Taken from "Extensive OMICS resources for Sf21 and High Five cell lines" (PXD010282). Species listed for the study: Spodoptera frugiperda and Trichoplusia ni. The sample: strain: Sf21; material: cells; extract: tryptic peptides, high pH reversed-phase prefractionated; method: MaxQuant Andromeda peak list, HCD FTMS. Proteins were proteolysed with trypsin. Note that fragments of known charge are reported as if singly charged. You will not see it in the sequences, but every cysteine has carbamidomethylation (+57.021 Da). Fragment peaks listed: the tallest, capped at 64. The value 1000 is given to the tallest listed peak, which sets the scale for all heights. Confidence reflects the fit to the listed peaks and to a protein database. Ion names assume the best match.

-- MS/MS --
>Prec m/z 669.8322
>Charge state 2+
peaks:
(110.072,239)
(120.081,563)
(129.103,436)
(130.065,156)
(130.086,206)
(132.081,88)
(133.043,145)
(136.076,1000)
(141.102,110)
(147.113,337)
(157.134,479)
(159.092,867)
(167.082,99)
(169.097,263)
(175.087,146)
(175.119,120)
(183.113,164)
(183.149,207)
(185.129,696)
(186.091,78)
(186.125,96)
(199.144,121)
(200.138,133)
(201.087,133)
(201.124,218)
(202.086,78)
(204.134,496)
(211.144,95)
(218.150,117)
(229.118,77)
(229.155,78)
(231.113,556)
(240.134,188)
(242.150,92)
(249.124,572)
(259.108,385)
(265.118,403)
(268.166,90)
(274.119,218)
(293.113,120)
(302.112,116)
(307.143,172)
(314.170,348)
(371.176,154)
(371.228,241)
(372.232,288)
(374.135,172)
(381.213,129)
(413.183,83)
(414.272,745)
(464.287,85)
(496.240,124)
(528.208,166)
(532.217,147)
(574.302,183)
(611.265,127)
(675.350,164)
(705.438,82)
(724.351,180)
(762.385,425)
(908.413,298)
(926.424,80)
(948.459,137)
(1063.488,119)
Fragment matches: {"147.113": "y1 +K", "218.150": "y2 +A", "381.213": "y3 +Y", "496.240": "y4 +D", "611.265": "y5 +D", "724.351": "y6 +L", "926.424": "y7 +W[Oxidation]", "185.129": "b2 +LA", "314.170": "b3 +E", "129.103": "y1-H2O", "130.086": "y1-NH3", "200.138": "y2-H2O", "201.124": "y2-NH3", "908.413": "y7-H2O", "157.134": "a2", "136.076": "Imm-Y", "159.092": "Imm-W"}
Peptide candidates: {"LAEVW[Oxidation]LDDYAK": "highly likely"}
Modifications: oxidation on W5
Formula: C62H91N13O20
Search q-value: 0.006